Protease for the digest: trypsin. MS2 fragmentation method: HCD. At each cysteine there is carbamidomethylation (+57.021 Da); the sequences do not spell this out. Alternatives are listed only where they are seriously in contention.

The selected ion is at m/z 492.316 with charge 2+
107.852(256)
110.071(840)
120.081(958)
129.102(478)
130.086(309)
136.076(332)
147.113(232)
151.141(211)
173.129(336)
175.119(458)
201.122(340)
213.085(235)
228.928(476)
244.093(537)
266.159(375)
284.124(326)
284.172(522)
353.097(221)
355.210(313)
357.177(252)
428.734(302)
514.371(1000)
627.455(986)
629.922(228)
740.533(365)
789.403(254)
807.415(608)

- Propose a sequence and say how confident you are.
  1) ENILLILR: 95%

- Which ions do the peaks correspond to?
  175.119 y1
514.371 y4
627.455 y5
740.533 y6
244.093 b2
357.177 b3